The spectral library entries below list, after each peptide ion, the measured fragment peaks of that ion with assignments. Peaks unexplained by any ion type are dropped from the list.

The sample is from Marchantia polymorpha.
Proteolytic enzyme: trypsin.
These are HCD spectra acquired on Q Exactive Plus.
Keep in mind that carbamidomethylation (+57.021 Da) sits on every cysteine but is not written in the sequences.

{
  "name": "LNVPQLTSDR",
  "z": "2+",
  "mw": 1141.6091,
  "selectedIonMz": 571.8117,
  "productMz": [175.118,198.123,200.139,211.107,226.118,228.134,299.208,309.192,310.177,327.203,339.202,351.183,377.177,399.708,400.200,408.713,440.247,458.248,478.224,591.308,702.344,719.366,798.406,799.399,816.419,915.490,1029.526],
  "intensity": [8,2,5,10,8,91,1,1,1,7,2,1,2,1,5,43,1,4,7,11,2,9,2,2,100,10,3],
  "ann": ["y(1)","int. PQ-CO","a(2)","b(2)-NH3","int. PQ","b(2)","a(3)","b(3)-H2O","b(3)-NH3","b(3)","int. PQL","y(6)-H2O^2+","y(3)","y(7)-H2O^2+","y(7)-NH3^2+","y(7)^2+","int. PQLT","y(8)^2+","y(4)","y(5)","y(6)-NH3","y(6)","y(7)-H2O","y(7)-NH3","y(7)","y(8)","y(9)"]
}
ID confidence: 99%

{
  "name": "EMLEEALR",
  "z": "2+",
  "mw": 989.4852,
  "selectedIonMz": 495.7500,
  "productMz": [102.055,104.053,173.092,175.119,185.128,201.087,215.139,233.095,243.080,243.133,259.093,261.090,288.202,356.164,359.239,372.178,488.282,599.318,617.324,730.407],
  "intensity": [15,6,9,34,6,7,18,45,11,27,5,24,16,12,37,7,77,19,100,84],
  "ann": ["a(1)","M immonium","int. EA-CO","y(1)","int. AL","int. EA","int. LE-CO","a(2)","b(2)-H2O","int. LE","int. EE","b(2)","y(2)","b(3)-H2O","y(3)","int. LEE","y(4)","y(5)-H2O","y(5)","y(6)"]
}
ID confidence: 99%